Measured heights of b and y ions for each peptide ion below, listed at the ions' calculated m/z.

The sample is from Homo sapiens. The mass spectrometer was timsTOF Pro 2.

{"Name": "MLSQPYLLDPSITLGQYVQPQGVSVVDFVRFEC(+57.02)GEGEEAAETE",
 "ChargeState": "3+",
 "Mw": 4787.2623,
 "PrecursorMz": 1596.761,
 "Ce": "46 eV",
 "peaks": [[1459.750, 442, "b13"], [1385.119, 769, "y25++"], [1358.702, 999, "b12"], [1321.090, 946, "y24++"], [1181.426, 548, "y11"], [1130.489, 752, "y20++"], [1061.534, 937, "b9"], [1021.396, 345, "y10"], [946.507, 539, "b8"], [835.332, 469, "y8"], [833.423, 442, "b7"], [720.339, 583, "b6"], [460.222, 221, "b4"], [378.151, 699, "y3"]]}

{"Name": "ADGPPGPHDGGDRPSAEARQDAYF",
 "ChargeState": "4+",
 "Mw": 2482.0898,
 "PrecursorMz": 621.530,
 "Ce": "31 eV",
 "peaks": [[1071.983, 890, "y20++"], [1070.490, 554, "y9"], [1023.457, 851, "y19++"], [994.946, 920, "y18++"], [877.890, 841, "y16++"], [870.410, 475, "y7"], [820.377, 564, "y15++"], [799.373, 663, "y6"], [705.842, 999, "y12++"], [438.198, 682, "b5"]]}

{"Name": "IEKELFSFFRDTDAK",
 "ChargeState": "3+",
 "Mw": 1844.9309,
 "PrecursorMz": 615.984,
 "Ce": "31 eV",
 "peaks": [[1346.674, 474, "y11"], [1233.590, 267, "y10"], [1086.521, 490, "y9"], [999.489, 298, "y8"], [866.931, 641, "y14++"], [852.421, 131, "y7"], [850.420, 111, "b14++"], [847.456, 519, "b7"], [814.901, 373, "b13++"], [802.409, 999, "y13++"], [760.424, 419, "b6"], [738.362, 767, "y12++"], [673.841, 580, "y11++"], [617.299, 620, "y10++"], [613.356, 278, "b5"], [571.300, 318, "b9++"], [543.764, 772, "y9++"], [500.271, 565, "b4"], [371.229, 308, "b3"], [243.134, 656, "b2"], [218.150, 55, "y2"]]}

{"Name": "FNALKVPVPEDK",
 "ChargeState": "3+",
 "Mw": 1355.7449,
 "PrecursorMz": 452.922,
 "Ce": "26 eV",
 "peaks": [[911.520, 190, "y8"], [869.524, 503, "b8"], [783.425, 359, "y7"], [684.356, 535, "y6"], [673.403, 218, "b6"], [587.304, 204, "y5"], [574.335, 295, "b5"], [548.324, 345, "y10++"], [548.313, 292, "b10++"], [488.235, 999, "y4"], [446.240, 260, "b4"], [391.182, 387, "y3"], [385.732, 411, "b7++"], [333.156, 348, "b3"], [262.140, 429, "y2"]]}

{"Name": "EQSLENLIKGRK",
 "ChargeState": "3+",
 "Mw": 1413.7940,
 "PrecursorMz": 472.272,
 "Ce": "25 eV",
 "peaks": [[957.584, 350, "y8"], [828.541, 583, "y7"], [714.498, 366, "y6"], [701.310, 366, "b6"], [643.383, 777, "y11++"], [601.414, 472, "y5"], [579.354, 999, "y10++"], [535.838, 544, "y9++"], [488.330, 539, "y4"], [479.296, 910, "y8++"], [458.225, 755, "b4"], [414.774, 733, "y7++"], [360.235, 311, "y3"]]}